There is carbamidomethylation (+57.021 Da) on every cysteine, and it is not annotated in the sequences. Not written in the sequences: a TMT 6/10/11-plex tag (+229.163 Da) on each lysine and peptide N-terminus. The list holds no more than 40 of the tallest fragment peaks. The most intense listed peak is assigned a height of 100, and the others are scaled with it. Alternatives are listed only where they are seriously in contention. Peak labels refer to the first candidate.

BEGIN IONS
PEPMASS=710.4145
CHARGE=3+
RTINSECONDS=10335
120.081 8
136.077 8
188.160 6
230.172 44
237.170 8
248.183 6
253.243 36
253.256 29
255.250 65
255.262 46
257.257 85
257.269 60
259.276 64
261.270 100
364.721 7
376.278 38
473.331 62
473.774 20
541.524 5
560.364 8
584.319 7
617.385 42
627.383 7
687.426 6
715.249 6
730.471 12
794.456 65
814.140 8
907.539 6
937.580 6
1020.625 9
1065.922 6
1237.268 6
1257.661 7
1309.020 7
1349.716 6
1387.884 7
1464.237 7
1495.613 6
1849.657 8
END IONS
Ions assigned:
120.081: Imm-F
136.077: Imm-Y
230.172: tag ion
364.721: b4²⁺
473.774: b6²⁺
584.319: y5
627.383: b3
794.456: y7
907.539: y8
1020.625: y9
Peptide call: IFHTFAYLIPLPQPSR - 90%
Theoretical neutral mass: 2128.2036 Da | Error: +8.5 ppm | Explained intensity: 19% | Bond coverage: 7 of 15 | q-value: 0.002 | Protein's organism: Mytilus galloprovincialis | Residues whose order the peaks leave open: I1-H3, F5-A6, P10-L11, P12-R16

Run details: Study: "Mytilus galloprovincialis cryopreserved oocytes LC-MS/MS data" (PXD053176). Sample origin: Mytilus galloprovincialis. Experimental condition: material: oocytes; multiplexed conditions: seawater control, DMSO 1.5 M, ethylene glycol 1.5 M, each cryoprotectant with flash freezing or monitored slow freezing; fraction: 8. Protease for the digest: trypsin. Spectra from LTQ Orbitrap Elite.